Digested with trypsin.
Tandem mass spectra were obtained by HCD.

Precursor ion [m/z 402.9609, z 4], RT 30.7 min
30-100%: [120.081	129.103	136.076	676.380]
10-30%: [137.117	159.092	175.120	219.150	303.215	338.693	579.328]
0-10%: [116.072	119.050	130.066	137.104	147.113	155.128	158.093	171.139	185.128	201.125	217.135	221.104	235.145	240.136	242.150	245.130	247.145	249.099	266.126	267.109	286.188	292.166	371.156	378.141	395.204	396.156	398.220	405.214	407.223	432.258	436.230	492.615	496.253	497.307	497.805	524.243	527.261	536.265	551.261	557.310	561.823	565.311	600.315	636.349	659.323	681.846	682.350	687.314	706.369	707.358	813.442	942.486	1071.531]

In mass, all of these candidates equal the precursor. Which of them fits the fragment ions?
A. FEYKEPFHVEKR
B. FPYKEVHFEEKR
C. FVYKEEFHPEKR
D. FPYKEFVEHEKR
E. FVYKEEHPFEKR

E (FVYKEEHPFEKR).

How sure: very strong, 99%
Ion assignments: imm(F) (120.081); imm(Y) (136.076); y1-NH3 (158.093); y1 (175.120); internal PF-CO (217.135); a2 (219.150); internal PF (245.130); b2 (247.145); internal EH-H2O (249.099); internal EH (267.109); y2-NH3 (286.188); internal YK (292.166); y2 (303.215); y5++ (338.693); internal EEH-H2O (378.141); internal EEH (396.156); y6-H2O++ (398.220); internal FEK (405.214); y6++ (407.223); y3 (432.258); y8-H2O++ (527.261); y8++ (536.265); y4 (579.328); y9++ (600.315); y5 (676.380); y10++ (681.846); y10++ iso1 (682.350); y6 (813.442); y7 (942.486); y8 (1071.531)